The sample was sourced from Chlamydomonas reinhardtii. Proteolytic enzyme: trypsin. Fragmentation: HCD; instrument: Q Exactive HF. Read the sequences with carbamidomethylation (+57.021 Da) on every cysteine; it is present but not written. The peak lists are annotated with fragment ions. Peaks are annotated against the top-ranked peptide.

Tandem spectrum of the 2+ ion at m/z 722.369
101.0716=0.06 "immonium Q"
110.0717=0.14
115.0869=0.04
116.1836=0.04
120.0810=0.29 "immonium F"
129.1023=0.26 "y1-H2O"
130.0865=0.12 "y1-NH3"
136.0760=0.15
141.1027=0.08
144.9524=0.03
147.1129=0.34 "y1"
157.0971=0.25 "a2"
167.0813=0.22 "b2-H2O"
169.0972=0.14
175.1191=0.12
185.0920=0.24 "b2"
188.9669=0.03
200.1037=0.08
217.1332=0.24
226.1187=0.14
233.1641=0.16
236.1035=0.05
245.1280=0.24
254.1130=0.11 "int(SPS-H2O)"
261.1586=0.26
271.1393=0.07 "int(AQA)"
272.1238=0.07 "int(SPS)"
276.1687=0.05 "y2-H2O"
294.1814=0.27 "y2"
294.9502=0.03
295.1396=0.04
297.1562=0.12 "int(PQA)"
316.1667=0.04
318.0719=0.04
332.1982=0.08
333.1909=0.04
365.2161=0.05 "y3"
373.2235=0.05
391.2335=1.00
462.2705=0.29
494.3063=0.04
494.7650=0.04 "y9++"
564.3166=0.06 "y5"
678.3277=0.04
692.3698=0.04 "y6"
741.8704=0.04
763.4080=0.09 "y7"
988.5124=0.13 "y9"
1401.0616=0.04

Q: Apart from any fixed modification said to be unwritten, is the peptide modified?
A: No, there is none to report.

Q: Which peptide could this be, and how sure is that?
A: PSPSSPQAQAQAFK (very likely) or PSSPSPQAQAQAFK (long shot)
The order of two neighbouring residues is in doubt.

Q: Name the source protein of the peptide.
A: EF-hand domain-containing protein (CHLRE_12g505250v5, A8IJV3), residues 244 to 257.

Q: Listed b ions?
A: b2.